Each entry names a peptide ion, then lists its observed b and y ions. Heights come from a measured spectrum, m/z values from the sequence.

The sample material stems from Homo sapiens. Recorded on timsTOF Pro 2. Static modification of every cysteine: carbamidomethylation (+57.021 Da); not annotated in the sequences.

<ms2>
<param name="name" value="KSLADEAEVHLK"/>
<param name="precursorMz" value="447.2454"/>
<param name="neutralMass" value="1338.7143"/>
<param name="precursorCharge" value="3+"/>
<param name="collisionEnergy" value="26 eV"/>
<masses>348.706 397.256 400.255 470.740 472.240 496.324 506.259 515.282 597.312 606.317 625.367 644.325 696.404 715.362 825.446 844.405 940.473 943.473 1011.511</masses>
<heights>12 66 49 22 52 100 59 59 35 48 68 64 94 56 38 74 45 47 63</heights>
<ion>"y(6)^2+" "y(3)" "b(4)" "y(8)^2+" "b(9)^2+" "y(4)" "y(9)^2+" "b(5)" "b(11)^2+" "y(11)^2+" "y(5)" "b(6)" "y(6)" "b(7)" "y(7)" "b(8)" "y(8)" "b(9)" "y(9)"</ion>
</ms2>

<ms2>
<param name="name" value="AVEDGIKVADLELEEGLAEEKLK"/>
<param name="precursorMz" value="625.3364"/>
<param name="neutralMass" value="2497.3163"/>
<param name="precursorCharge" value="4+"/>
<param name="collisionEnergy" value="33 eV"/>
<masses>260.197 444.263 646.377 713.383 717.414 808.425 812.451 830.498 887.520 957.525 998.515 1016.562 1482.769</masses>
<heights>80 70 72 56 58 100 72 36 25 63 58 49 35</heights>
<ion>"y(2)" "y(8)^2+" "y(5)" "b(7)" "y(6)" "y(14)^2+" "b(8)" "y(7)" "y(8)" "y(17)^2+" "b(10)" "y(9)" "b(14)"</ion>
</ms2>

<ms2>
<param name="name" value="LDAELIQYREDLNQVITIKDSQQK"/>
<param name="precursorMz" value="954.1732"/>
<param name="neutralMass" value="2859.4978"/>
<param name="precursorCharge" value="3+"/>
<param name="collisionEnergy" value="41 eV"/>
<masses>423.738 429.198 474.261 530.803 542.282 580.338 605.289 655.366 733.384 846.468 851.426 900.960 946.488 947.516 957.502 958.016 1039.547 1060.600 1102.589 1103.577 1186.129 1216.661 1346.659 1459.743</masses>
<heights>78 16 66 81 54 97 76 79 72 56 74 100 18 32 32 71 68 55 42 76 77 58 8 40</heights>
<ion>"y(7)^2+" "b(4)" "y(8)^2+" "y(9)^2+" "b(5)" "y(10)^2+" "y(5)" "b(6)" "y(6)" "y(7)" "b(14)^2+" "b(15)^2+" "b(8)" "y(8)" "b(16)^2+" "y(16)^2+" "y(17)^2+" "y(9)" "b(9)" "y(18)^2+" "b(20)^2+" "y(20)^2+" "b(11)" "b(12)"</ion>
</ms2>

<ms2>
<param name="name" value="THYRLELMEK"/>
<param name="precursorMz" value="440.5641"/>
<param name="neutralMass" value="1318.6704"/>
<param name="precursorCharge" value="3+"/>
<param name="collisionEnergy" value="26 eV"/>
<masses>276.155 336.185 400.706 402.177 407.196 457.248 459.758 520.280 522.768 541.289 558.278 587.290 609.819 649.323 671.362 800.405 913.489 918.508 1044.530</masses>
<heights>27 30 42 15 20 18 22 29 24 100 10 35 47 21 28 20 62 15 25</heights>
<ion>"y(2)" "b(5)^2+" "b(6)^2+" "b(3)" "y(3)" "b(7)^2+" "y(7)^2+" "y(4)" "b(8)^2+" "y(8)^2+" "b(4)" "b(9)^2+" "y(9)^2+" "y(5)" "b(5)" "b(6)" "b(7)" "y(7)" "b(8)"</ion>
</ms2>

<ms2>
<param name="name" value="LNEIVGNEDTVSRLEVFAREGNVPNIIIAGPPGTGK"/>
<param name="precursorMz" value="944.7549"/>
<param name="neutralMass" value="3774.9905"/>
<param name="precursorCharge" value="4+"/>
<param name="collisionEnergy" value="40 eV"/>
<masses>357.177 455.771 470.261 556.309 569.329 613.330 617.861 684.367 797.452 910.536 1004.552 1054.087 1136.582 1137.663 1184.579 1271.648 1377.196 1433.738</masses>
<heights>63 100 83 52 35 60 45 61 57 51 71 41 77 13 59 23 46 53</heights>
<ion>"b(3)" "y(10)^2+" "b(4)" "y(6)" "b(5)" "y(7)" "y(13)^2+" "y(8)" "y(9)" "y(10)" "y(20)^2+" "y(21)^2+" "b(20)^2+" "y(12)" "b(11)" "b(23)^2+" "b(25)^2+" "b(26)^2+"</ion>
</ms2>

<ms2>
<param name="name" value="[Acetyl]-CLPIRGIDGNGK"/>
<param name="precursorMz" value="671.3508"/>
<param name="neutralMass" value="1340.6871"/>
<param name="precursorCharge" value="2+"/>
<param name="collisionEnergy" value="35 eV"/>
<masses>413.185 526.269 603.310 739.392 816.432 929.516 1195.589</masses>
<heights>73 31 88 82 67 44 100</heights>
<ion>"b(3)" "b(4)" "y(6)" "b(6)" "y(8)" "y(9)" "b(11)"</ion>
</ms2>

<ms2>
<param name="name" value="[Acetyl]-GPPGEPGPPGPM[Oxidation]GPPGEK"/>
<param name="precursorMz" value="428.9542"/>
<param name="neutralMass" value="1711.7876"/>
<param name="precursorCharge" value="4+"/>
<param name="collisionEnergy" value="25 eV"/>
<masses>443.210 480.209 491.737 828.389 828.392 885.410</masses>
<heights>69 24 100 46 18 59</heights>
<ion>"y(9)^2+" "b(5)" "y(10)^2+" "b(9)" "y(8)" "b(10)"</ion>
</ms2>

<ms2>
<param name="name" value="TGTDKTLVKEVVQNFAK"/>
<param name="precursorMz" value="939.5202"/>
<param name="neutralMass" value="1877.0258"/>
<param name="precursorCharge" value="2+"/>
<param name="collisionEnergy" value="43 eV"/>
<masses>365.218 503.246 604.294 607.320 706.388 717.378 816.446 1062.594 1375.794 1399.779</masses>
<heights>100 41 53 66 80 58 93 44 9 77</heights>
<ion>"y(3)" "b(5)" "b(6)" "y(5)" "y(6)" "b(7)" "b(8)" "y(9)" "y(12)" "b(13)"</ion>
</ms2>